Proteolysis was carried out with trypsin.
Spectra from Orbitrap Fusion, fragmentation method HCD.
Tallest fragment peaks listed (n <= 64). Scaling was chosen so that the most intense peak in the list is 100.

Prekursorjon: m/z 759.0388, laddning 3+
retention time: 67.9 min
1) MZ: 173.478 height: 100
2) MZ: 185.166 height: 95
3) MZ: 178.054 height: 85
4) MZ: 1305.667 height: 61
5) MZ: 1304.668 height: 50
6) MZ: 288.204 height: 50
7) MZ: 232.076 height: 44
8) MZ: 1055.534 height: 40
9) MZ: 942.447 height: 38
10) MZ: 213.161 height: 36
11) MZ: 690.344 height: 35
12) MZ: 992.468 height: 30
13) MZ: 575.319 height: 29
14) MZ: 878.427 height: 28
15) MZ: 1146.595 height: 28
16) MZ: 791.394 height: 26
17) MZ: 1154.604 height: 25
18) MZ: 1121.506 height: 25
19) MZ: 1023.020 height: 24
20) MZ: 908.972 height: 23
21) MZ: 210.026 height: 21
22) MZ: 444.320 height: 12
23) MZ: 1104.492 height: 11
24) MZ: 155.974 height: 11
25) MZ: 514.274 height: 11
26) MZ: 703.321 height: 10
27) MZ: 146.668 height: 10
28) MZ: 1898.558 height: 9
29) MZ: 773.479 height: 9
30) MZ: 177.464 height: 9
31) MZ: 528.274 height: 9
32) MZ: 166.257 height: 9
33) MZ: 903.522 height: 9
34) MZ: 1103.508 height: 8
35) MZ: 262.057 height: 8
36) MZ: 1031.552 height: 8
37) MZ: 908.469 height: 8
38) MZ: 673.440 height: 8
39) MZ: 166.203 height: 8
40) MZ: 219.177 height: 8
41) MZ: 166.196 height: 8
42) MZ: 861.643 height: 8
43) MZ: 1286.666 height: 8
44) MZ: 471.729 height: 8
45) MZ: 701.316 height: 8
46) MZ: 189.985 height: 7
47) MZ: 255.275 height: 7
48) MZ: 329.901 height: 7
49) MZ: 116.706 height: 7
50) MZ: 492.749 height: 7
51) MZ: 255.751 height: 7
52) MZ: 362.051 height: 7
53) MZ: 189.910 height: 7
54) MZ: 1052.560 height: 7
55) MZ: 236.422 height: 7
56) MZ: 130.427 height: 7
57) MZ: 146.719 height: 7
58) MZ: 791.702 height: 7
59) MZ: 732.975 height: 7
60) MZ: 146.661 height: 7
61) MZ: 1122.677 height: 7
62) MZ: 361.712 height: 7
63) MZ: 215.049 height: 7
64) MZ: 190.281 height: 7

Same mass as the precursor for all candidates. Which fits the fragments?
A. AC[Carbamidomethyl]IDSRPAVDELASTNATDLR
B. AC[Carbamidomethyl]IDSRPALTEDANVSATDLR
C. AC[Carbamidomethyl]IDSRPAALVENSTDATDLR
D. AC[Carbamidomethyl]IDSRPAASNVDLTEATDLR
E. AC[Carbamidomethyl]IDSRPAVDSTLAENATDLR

C

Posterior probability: 99%
Assigned peaks: y2 (288.20) | y5 (575.32) | y6 (690.34) | y7 (791.39) | y8 (878.43) | y9 (992.47) | y10 (1121.51) | y17^2 (908.47) | b2 (232.08) | b6 (703.32) | b9 (942.45) | b9^2 (471.73) | b10 (1055.53) | b10^2 (528.27) | b11 (1154.60) | y10-18 (1103.51) | y10-17 (1104.49)